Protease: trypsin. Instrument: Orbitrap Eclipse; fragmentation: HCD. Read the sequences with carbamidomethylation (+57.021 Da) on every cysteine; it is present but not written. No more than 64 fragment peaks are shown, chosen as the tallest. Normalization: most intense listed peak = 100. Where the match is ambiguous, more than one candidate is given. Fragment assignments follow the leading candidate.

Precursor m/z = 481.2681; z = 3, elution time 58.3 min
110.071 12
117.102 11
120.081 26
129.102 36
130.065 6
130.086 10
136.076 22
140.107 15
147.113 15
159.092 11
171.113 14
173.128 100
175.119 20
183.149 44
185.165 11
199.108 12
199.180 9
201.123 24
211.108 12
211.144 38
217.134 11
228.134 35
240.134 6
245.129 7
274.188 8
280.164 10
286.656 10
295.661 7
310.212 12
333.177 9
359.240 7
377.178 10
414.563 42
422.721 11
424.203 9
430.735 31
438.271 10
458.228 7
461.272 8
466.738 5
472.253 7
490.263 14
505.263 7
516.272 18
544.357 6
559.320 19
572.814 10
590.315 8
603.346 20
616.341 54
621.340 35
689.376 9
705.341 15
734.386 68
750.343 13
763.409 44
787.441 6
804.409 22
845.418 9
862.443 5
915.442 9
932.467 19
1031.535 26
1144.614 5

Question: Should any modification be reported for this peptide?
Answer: No.

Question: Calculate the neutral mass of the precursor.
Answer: Subtract 1.00728 from the m/z and multiply the result by 3: 1440.782 Da.

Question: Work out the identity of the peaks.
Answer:
mz,ion
147.11,y1
333.18,y3
461.27,y4
590.32,y5
295.66,y5 2+
705.34,y6
804.41,y7
932.47,y8
466.74,y8 2+
1031.54,y9
516.27,y9 2+
1144.61,y10
572.81,y10 2+
621.34,y11 2+
414.56,y11 3+
201.12,b2
129.10,y1-H2O
130.09,y1-NH3
286.66,y5-H2O 2+
915.44,y8-NH3
458.23,y8-NH3 2+
280.16,b3-H2O
173.13,a2
310.21,int PLV
438.27,int PLVQ

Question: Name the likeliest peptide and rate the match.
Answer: SLPLVQVDEKGEK
Match confidence: 0.99